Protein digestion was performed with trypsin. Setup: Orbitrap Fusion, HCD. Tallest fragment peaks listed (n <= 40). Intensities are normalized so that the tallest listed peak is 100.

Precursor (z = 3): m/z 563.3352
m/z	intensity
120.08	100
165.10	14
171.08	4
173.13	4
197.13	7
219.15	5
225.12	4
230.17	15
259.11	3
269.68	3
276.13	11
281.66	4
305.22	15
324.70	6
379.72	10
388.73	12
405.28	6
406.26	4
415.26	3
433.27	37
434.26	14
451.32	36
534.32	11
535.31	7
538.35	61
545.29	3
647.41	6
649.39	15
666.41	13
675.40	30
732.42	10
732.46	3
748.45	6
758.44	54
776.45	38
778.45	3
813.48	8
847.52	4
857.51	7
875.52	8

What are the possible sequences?
(+304.21)-QELTVFQSK(+304.21) (very strong)

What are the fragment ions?
451.32 = y1 | 538.35 = y2 | 269.68 = y2^2+ | 666.41 = y3 | 813.48 = y4 | 433.27 = b1 | 675.40 = b3 | 776.45 = b4 | 875.52 = b5 | 649.39 = y3-NH3 | 324.70 = y3-H2O^2+ | 545.29 = b2-NH3 | 758.44 = b4-H2O | 857.51 = b5-H2O | 405.28 = a1 | 534.32 = a2 | 647.41 = a3 | 748.45 = a4 | 847.52 = a5 | 276.13 = internal-FQ | 120.08 = imm. F | 305.22 = whole tag

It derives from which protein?
Talin 2 (Tln2, D3ZA84), residues 2158 to 2166; the same sequence is also encoded elsewhere (other genes: 1).

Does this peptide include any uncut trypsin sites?
It has none.

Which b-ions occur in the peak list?
b1, b3, b4 and b5.

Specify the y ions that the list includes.
y1, y2, y3 and y4.